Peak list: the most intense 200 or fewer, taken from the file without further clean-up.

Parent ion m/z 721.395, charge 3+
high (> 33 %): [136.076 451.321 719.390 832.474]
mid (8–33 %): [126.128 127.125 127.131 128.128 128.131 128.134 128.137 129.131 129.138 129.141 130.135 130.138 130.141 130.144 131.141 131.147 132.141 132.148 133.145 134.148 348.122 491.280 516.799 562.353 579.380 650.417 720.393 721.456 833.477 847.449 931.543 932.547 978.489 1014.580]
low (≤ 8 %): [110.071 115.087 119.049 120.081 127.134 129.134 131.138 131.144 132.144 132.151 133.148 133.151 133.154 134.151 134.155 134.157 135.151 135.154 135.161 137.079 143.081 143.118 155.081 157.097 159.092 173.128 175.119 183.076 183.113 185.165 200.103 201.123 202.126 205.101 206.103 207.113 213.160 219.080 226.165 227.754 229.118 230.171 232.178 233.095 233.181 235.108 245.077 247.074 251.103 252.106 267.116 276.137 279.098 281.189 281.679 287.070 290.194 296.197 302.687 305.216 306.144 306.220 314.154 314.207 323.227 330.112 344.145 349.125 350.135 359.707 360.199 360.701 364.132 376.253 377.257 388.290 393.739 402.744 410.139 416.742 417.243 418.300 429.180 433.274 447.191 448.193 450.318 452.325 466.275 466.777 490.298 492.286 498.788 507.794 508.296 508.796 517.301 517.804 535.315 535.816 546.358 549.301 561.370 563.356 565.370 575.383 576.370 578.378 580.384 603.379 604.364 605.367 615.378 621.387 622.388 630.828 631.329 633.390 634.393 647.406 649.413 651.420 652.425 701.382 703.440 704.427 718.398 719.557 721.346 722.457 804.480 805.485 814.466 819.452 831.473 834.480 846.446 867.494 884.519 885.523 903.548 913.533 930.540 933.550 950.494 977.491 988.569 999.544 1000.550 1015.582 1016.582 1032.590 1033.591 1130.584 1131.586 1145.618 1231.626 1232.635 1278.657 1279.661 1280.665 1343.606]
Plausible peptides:
- (tmtpro)-ADLDIVTMDYAAQK(tmtpro) (0.99)
Modified residues: a TMTpro tag on the N-terminus and a TMTpro tag on K14
Formula: C83[13C]14H158N18[15N]4O30S
Calculated monoisotopic mass: 2161.1586 Da
Explained intensity: 82%
Bonds covered: 12 of 13
Protein match: tRNA pseudouridine(38/39) synthase (PUS3, Q9BZE2)
Protein positions: 202-215
Residues the ladder does not order: Y10-A11
Fragment assignments: y1 451.32; y1++ 226.17; y2 579.38; y2++ 290.19; y3 650.42; y5 884.52; y6 999.54; y7 1130.58; y8 1231.63; b1 376.25; b2 491.28; b3 604.36; b4 719.39; b5 832.47; b6 931.54; b7 1032.59; b9 1278.66; y2-H2O 561.37; y2-NH3 562.35; y2-NH3++ 281.68; y3-NH3 633.39; y4-H2O 703.44; y4-NH3 704.43; y5-NH3 867.49; b4-H2O 701.38; b5-H2O 814.47; b6-H2O 913.53; b7-H2O 1014.58; b8-H2O 1145.62; a3 576.37; a5 804.48; a6 903.55; internal AA-CO 115.09; internal AA 143.08; internal VT-CO 173.13; internal VT-H2O 183.11; internal IV-CO 185.17; internal AQ 200.10; internal VT 201.12; internal TM-CO 205.10; internal YA-CO 207.11; internal IV 213.16; internal MD-CO 219.08; internal DL 229.12; internal TM 233.10; internal YA 235.11; internal MD 247.07; internal DY-CO 251.10; internal DY 279.10; internal IVT-H2O 296.20; internal YAA 306.14; internal IVT 314.21; internal TMD-H2O 330.11; internal DLD 344.15; internal TMD 348.12; internal DYA 350.14; internal MDY 410.14; internal VTMD 447.19; imm Y 136.08; tag ion 305.22; reporter ion 126.13; reporter ion 127.13; reporter ion 127.13; reporter ion 127.13; reporter ion 128.13; reporter ion 128.13; reporter ion 128.13; reporter ion 128.14; reporter ion 129.13; reporter ion 129.13; reporter ion 129.14; reporter ion 129.14; reporter ion 130.14; reporter ion 130.14; reporter ion 130.14; reporter ion 130.14; reporter ion 131.14; reporter ion 131.14; reporter ion 131.14; reporter ion 131.15; reporter ion 132.14; reporter ion 132.14; reporter ion 132.15; reporter ion 132.15; reporter ion 133.15; reporter ion 133.15; reporter ion 133.15; reporter ion 133.15; reporter ion 134.15; reporter ion 134.15; reporter ion 134.16; reporter ion 134.16; reporter ion 135.15; reporter ion 135.15; reporter ion 135.16; imm Y isotope 137.08; internal VT isotope 202.13; internal TM-CO isotope 206.10; internal DY-CO isotope 252.11; tag ion isotope 306.22; internal TMD isotope 349.13; b1 isotope 377.26; internal VTMD isotope 448.19; y1 isotope 452.33; b2 isotope 492.29; y2-NH3 isotope 563.36; y2 isotope 580.38; b3 isotope 605.37; y3-NH3 isotope 634.39; y3 isotope 651.42; y3 2nd isotope 652.43; b4 isotope 720.39; a5 isotope 805.49; b5 isotope 833.48; b5 2nd isotope 834.48; y5 isotope 885.52; b6 isotope 932.55; b6 2nd isotope 933.55; y6 isotope 1000.55; b7-H2O isotope 1015.58; b7-H2O 2nd isotope 1016.58; b7 isotope 1033.59; y7 isotope 1131.59; y8 isotope 1232.64; b9 isotope 1279.66; b9 2nd isotope 1280.67

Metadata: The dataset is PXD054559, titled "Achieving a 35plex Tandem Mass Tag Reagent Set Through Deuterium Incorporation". The specimen is from Homo sapiens. Digestion was done with trypsin. Fragmentation was carried out by HCD.